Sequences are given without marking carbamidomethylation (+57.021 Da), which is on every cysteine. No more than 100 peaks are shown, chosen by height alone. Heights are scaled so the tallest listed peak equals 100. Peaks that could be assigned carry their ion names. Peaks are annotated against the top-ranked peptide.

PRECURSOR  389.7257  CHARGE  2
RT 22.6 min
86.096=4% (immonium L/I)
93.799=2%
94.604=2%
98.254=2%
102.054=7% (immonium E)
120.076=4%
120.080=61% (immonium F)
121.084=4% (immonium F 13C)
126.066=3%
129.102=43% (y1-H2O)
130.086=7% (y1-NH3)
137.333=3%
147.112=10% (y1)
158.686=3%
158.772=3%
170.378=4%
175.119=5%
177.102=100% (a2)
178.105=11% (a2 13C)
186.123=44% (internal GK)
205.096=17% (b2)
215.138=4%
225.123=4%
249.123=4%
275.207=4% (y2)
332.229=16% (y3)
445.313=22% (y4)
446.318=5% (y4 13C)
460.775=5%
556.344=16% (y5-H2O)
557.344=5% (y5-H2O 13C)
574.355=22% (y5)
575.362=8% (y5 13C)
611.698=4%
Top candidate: GFELGKK (confidence 0.99)
Mods: none; Elemental formula: C36H59N9O10; Calculated monoisotopic mass: 777.4385 Da; Cleavages seen: 5 of 6; Organism: Flavobacterium johnsoniae; Precursor neutral mass: 777.437 Da

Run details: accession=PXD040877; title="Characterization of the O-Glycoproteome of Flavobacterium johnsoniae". The sample was sourced from Flavobacterium johnsoniae UW101. Conditions of this sample: strain: UW101; extract: SDS-PAGE gel bands, trypsin digest. Peptides were generated by digestion with trypsin. Recorded on Orbitrap Fusion Lumos.